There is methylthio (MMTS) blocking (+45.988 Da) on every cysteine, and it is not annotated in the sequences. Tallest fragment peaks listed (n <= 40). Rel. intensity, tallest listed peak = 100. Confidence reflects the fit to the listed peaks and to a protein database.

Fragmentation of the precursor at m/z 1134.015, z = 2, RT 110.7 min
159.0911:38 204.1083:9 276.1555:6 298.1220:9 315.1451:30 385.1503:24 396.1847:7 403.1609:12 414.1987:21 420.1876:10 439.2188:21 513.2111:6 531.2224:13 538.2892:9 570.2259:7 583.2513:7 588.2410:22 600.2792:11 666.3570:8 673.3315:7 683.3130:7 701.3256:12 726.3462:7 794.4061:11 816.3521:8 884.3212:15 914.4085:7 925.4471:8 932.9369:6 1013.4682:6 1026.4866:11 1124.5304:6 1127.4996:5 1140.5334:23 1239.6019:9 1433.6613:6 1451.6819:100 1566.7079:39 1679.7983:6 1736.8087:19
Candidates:
- DTWQGLDPDVNTMQQVYEK (99%)
Mods: none
Elemental formula: C98H147N25O35S
Monoisotopic mass: 2266.0212 Da
Intensity explained: 84%
Bonds covered: 13 of 18
Source protein: Rab GDP dissociation inhibitor (HPBE_LOCUS9202, A0A183FNT2)
Location: 157-175
Organism: Heligmosomoides polygyrus
Order taken from the database: D1-W3, P8-D9, E18-K19
Peak annotations: 276.1555 [y2]; 439.2188 [y3]; 538.2892 [y4]; 794.4061 [y6]; 925.4471 [y7]; 1026.4866 [y8]; 1140.5334 [y9]; 1239.6019 [y10]; 1451.6819 [y12]; 726.3462 [y12^2]; 1566.7079 [y13]; 1679.7983 [y14]; 1736.8087 [y15]; 932.9369 [y16^2]; 403.1609 [b3]; 531.2224 [b4]; 588.2410 [b5]; 701.3256 [b6]; 816.3521 [b7]; 1127.4996 [b10]; 1433.6613 [y12-H2O]; 385.1503 [b3-H2O]; 513.2111 [b4-H2O]; 570.2259 [b5-H2O]; 683.3130 [b6-H2O]; 673.3315 [a6]; 315.1451 [internal WQ]; 414.1987 [internal QGLD]; 159.0911 [imm W]

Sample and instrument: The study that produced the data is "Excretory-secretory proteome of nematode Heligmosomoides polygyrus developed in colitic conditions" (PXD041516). The specimen is from Heligmosomoides polygyrus bakeri. Sample details: material: excretory-secretory products; time: L4 stage (6 days post infection). Peptides were produced with trypsin as the protease. The experiment used LTQ Orbitrap Elite as its mass spectrometer.